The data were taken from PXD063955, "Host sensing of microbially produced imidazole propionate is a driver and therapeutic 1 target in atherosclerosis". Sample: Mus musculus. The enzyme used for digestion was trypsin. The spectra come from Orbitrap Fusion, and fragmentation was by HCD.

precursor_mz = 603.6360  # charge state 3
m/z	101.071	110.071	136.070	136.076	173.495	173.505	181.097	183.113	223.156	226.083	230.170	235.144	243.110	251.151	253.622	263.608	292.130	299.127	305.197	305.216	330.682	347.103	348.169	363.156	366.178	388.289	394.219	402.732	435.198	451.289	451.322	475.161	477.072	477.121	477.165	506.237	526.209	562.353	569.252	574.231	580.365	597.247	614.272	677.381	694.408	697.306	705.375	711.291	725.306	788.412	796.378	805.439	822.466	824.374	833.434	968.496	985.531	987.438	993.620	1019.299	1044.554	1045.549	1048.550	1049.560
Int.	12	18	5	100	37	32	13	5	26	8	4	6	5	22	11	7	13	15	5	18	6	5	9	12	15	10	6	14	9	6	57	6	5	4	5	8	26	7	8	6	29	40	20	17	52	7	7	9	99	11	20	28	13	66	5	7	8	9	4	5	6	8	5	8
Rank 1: HIDC[+57.0215]AQVYQNEK[+304.2071] 99%
Intensity explained: 74%
Protein match: Aldo-keto reductase family 1 member B1 (Akr1b1, P45376)
Protein's organism: Mus musculus
Observed mass: 1807.886 Da
Annotation: 101.07 Imm-Q, 110.07 Imm-H, 136.08 Imm-Y, 223.16 a2, 243.11 int(QN), 251.15 b2, 263.61 b4 2+, 292.13 int(YQ), 299.13 b5 2+, 305.22 intact tag, 347.10 int(DC[+57.0215]A), 348.17 b3-H2O, 363.16 b6 2+, 366.18 b3, 402.73 y4-H2O 2+, 451.32 y1, 475.16 int(DC[+57.0215]AQ), 526.21 b4, 562.35 y2-H2O, 569.25 a5, 580.37 y2, 597.25 b5, 677.38 y3-NH3, 694.41 y3, 697.31 a6, 725.31 b6, 796.38 a7, 805.44 y4-NH3, 822.47 y4, 824.37 b7, 968.50 y5-NH3, 985.53 y5, 987.44 b8